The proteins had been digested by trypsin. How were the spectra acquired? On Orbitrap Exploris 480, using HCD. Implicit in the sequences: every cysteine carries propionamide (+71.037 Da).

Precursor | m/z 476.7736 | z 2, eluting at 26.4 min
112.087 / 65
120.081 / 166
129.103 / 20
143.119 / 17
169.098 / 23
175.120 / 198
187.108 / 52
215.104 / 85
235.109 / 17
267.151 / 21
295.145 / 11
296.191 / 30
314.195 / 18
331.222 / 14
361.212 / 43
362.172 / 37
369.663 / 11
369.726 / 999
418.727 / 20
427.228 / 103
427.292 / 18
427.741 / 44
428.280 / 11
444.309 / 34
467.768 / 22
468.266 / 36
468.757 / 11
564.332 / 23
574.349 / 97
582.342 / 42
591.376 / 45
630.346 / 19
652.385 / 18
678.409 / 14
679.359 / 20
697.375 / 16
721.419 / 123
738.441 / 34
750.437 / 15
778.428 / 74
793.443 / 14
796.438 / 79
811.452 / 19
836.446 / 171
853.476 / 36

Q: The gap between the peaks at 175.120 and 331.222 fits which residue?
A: Observed 156.102, residue mass 156.101, matched to arginine (R).

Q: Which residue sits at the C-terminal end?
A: R = arginine.

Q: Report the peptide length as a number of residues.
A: Its length is 7 residues.

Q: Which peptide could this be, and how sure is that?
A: VDFFLRR (99%)

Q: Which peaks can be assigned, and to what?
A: 175.120 (y1), 331.222 (y2), 444.309 (y3), 591.376 (y4), 296.191 (y4(2+)), 738.441 (y5), 369.726 (y5(2+)), 853.476 (y6), 215.104 (b2), 362.172 (b3), 778.428 (b6), 314.195 (y2-NH3), 574.349 (y4-NH3), 721.419 (y5-NH3), 361.212 (y5-NH3(2+)), 836.446 (y6-NH3), 418.727 (y6-NH3(2+)), 187.108 (a2), 750.437 (a6), 467.768 (precursor-H2O(2+)), 468.266 (precursor-NH3(2+)), 267.151 (internal FF-CO), 295.145 (internal FF), 564.332 (internal FFLR), 112.087 (immonium R-NH3), 120.081 (immonium F)